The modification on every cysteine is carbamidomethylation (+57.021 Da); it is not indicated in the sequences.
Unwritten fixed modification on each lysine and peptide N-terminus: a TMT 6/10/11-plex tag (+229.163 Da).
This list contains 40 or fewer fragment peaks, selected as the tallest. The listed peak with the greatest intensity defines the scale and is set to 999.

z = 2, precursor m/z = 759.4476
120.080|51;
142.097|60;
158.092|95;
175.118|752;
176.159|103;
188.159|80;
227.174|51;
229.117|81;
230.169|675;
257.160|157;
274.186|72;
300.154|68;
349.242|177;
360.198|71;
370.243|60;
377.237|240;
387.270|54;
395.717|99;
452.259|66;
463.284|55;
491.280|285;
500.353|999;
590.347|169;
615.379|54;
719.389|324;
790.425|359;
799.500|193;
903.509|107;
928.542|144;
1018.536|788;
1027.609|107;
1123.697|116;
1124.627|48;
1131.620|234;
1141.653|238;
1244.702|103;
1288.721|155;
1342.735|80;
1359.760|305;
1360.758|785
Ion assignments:
y1 +R: 175.12
y2 +V: 274.19
y3 +L: 387.27
y4 +L: 500.35
y5 +D: 615.38
y7 +AI: 799.50
y8 +E: 928.54
y9 +V: 1027.61
y10 +N: 1141.65
b1 +F: 377.24
b2 +N: 491.28
b3 +V: 590.35
b4 +E: 719.39
b5 +A: 790.43
b6 +I: 903.51
b7 +D: 1018.54
b8 +L: 1131.62
b9 +L: 1244.70
y1-NH3: 158.09
y2-NH3: 257.16
y3-NH3: 370.24
y10-NH3: 1124.63
a1: 349.24
a2: 463.28
int(LL): 227.17
int(VE): 229.12
int(VEA): 300.15
immonium F: 120.08
intact tag: 230.17
Call: FNVEAIDLLVR
Probability correct: 99%
Modified residues: only the fixed ones | Precursor error: -0.6 ppm | Bond coverage: 10 of 10 | Protein's organism: Nematostella vectensis

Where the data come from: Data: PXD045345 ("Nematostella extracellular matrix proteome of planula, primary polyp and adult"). Source organism: Nematostella vectensis. Proteolysis: trypsin. The instrument was Q Exactive.